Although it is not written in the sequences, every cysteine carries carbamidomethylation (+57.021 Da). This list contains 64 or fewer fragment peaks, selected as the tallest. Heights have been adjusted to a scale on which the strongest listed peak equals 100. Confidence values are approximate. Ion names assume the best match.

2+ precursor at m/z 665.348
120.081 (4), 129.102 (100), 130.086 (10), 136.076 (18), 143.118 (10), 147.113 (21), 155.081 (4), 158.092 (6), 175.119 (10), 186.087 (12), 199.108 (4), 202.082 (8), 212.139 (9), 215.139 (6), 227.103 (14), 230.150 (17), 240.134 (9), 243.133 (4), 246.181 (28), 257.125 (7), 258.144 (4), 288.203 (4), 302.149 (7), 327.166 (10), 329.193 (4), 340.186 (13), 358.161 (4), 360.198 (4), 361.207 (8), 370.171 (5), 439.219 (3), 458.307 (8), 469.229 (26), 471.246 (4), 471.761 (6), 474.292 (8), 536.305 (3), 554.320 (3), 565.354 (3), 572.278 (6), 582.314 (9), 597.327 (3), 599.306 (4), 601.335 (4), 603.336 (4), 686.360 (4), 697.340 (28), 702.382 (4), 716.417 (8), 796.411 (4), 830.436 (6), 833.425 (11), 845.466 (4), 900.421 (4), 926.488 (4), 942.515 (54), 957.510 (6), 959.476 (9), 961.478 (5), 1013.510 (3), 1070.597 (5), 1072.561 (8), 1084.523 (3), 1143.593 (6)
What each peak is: y(1)+ +K = 147.113 | y(2)+ +V = 246.181 | y(3)+ +D = 361.207 | y(4)+ +I = 474.292 | y(5)+ +E = 603.336 | y(6)+ +L = 716.417 | y(7)+ +E = 845.466 | y(8)+ +P = 942.515 | y(8)++ = 471.761 | y(9)+ +K = 1070.597 | b(9)+ = 1084.523 | y(1)-H2O+ = 129.102 | y(1)-NH3+ = 130.086 | b(3)-H2O+ = 370.171 | int. PEL = 340.186 | int. EID = 358.161 | int. PELE = 469.229 | int. LEID = 471.246 | int. PELEI = 582.314 | int. PELEID = 697.340
Peptide: (+43.01)-DTKPELEIDVK
Certainty: near certain, 99%
Mods: carbamylation on the N-terminus
Theoretical neutral mass: 1328.6824 Da
Share of listed intensity explained: 55%
Bonds covered: 9 of 10
Protein: Nibrin (NBN, O60934)
Location: 569-579
Protein's organism: Homo sapiens
Measured neutral mass: 1328.681 Da
Residues the ladder does not order: D1-T2

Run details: This one is from Homo sapiens. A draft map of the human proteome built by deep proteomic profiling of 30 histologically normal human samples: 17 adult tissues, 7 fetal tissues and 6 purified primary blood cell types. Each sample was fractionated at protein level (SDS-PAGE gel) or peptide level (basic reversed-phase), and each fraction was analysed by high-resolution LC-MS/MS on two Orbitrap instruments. The sample: clinical group: histologically normal; time: adult; material: monocytes; extract: basic reversed-phase peptide fractionation; method: basic reversed-phase fractionation, LTQ Orbitrap Elite; fraction: 27. Proteins were digested with trypsin. The method of fragmentation was HCD.